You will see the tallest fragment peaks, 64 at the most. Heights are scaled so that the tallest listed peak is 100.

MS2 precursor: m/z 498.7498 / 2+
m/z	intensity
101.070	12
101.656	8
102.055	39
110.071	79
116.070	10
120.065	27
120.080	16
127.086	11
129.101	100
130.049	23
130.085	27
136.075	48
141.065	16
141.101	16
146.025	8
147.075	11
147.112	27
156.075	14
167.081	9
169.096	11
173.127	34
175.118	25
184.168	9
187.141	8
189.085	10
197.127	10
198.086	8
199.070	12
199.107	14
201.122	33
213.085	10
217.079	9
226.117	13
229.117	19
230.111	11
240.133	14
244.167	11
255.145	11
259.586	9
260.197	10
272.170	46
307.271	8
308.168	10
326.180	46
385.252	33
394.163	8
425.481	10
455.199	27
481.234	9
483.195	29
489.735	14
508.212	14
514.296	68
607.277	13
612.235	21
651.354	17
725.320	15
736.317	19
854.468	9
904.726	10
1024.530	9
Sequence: [Gln->pyro-Glu]-QAYHEIPR
Posterior probability: 99%
Modified residues: cyclisation to pyroglutamate on the N-terminus
Calculated monoisotopic mass: 995.4825 Da
Precursor mass error: +2.6 ppm
Cleavages seen: 5 of 7
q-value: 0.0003
From protein: ATP-binding protein (GXM18_17315, A0ABX6JAN7)
Precursor neutral mass: 995.485 Da
Order not fixed by the main ion series: Q1-Y3
Identified fragments:
101.070  immonium Q
102.055  immonium E
110.071  immonium H
136.075  immonium Y
175.118  y1
255.145  y2-NH3
272.170  y2
326.180  y5^2
385.252  y3
455.199  a4
483.195  b4
489.735  parent-H2O^2
514.296  y4
612.235  b5
651.354  y5
725.320  b6

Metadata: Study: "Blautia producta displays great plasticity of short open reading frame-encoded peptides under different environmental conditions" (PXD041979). Species: Blautia producta ATCC 27340 = DSM 2950. Conditions of this sample: strain: DSM 2950; genome: CP039126; material: cells; time: exponential phase; medium: YCFA; extract: low-molecular-weight fraction, basic depletion (ACN/TEAB). The proteins had been digested by trypsin. Peptides were fragmented with HCD.